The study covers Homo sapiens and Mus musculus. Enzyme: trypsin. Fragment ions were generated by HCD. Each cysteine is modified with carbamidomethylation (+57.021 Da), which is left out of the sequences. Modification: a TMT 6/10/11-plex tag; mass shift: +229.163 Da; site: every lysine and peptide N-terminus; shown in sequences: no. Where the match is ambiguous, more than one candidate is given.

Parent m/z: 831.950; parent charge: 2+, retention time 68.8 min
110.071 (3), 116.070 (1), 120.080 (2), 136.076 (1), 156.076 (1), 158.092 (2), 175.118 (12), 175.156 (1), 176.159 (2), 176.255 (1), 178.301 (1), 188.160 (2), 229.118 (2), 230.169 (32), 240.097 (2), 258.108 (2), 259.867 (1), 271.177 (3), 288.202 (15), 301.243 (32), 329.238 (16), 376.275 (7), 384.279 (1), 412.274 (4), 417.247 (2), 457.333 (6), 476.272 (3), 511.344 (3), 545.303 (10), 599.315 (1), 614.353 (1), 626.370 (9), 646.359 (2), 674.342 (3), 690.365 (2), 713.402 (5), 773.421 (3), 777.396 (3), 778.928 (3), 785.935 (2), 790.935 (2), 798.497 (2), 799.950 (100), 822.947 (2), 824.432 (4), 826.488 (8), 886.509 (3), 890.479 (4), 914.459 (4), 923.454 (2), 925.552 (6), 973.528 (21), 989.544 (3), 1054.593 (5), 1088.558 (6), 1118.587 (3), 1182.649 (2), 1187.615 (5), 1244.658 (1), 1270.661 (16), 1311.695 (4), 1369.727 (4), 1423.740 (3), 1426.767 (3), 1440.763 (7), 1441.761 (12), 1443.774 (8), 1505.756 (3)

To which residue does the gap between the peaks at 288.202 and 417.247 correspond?
Between the peaks lies a gap of 129.045, matching glutamate (E), for which the residue mass is 129.043.

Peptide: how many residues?
Its length is 12 residues.

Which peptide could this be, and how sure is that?
* VM[+15.9949]VDSLVEQEIR, 99%

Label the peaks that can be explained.
175.118: y1
288.202: y2
417.247: y3
545.303: y4
674.342: y5
773.421: y6
886.509: y7
973.528: y8
1088.558: y9
1187.615: y10
329.238: b1
476.272: b2
690.365: b4
777.396: b5
890.479: b6
989.544: b7
1118.587: b8
158.092: y1-NH3
271.177: y2-NH3
1270.661: y11-CH4SO
412.274: b2-CH4SO
511.344: b3-CH4SO
626.370: b4-CH4SO
713.402: b5-CH4SO
826.488: b6-CH4SO
925.552: b7-CH4SO
1054.593: b8-CH4SO
1182.649: b9-CH4SO
1311.695: b10-CH4SO
301.243: a1
799.950: precursor-CH4SO^2
822.947: precursor-H2O^2
230.169: intact tag

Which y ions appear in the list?
y1, y2, y3, y4, y5, y6, y7, y8, y9 and y10.

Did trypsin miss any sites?
Count: 0.